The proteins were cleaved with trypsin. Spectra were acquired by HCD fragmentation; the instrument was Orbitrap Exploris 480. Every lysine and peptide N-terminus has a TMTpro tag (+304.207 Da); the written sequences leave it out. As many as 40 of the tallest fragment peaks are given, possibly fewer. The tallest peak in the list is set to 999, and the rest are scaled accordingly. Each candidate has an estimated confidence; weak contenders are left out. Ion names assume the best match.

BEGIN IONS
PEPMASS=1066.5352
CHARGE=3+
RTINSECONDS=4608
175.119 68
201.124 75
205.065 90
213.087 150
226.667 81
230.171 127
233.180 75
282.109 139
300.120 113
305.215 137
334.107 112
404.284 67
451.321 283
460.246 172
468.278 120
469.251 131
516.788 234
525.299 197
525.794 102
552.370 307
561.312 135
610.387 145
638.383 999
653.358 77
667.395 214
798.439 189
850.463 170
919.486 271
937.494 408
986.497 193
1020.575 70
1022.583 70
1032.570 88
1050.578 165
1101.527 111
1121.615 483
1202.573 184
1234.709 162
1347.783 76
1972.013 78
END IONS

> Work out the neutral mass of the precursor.
The expression (m/z − 1.00728) × 3 evaluates to 3196.584 Da.

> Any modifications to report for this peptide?
Yes (oxidation on M13).

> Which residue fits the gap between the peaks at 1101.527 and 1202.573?
It works out to 101.046, which fits threonine (T) (residue mass 101.048).

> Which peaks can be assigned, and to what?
{"451.32": "y1+ +K", "552.37": "y2+ +T", "667.40": "y3+ +D", "798.44": "y4+ +M", "986.50": "y6+ +GM", "1101.53": "y7+ +D", "1202.57": "y8+ +T", "468.28": "b1+ +Y", "525.30": "b2+ +G", "638.38": "b3+ +L", "850.46": "b5+ +PD", "937.49": "b6+ +S", "1050.58": "b7+ +L", "1121.62": "b8+ +A", "1234.71": "b9+ +I", "1347.78": "b10+ +L", "919.49": "b6-H2O+", "1032.57": "b7-H2O+", "610.39": "a3+", "1022.58": "a7+", "201.12": "int SL", "205.07": "int M(+15.99)G", "213.09": "int PD", "282.11": "int PDS-H2O", "300.12": "int PDS", "334.11": "int EM(+15.99)G", "305.22": "tag ion"}

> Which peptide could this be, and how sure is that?
YGLPDSLAILSEM(+15.99)GEVTDGMMDTK [confident]

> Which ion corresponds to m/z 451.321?
You are looking at y1+ at m/z 451.321, which corresponds to the last residue (K), charge 1+.

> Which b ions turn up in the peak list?
b1, b2, b3, b5, b6, b7, b8, b9 and b10.

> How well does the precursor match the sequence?
The calculated value is m/z 1066.5352, and the resulting error is 0.0 ppm.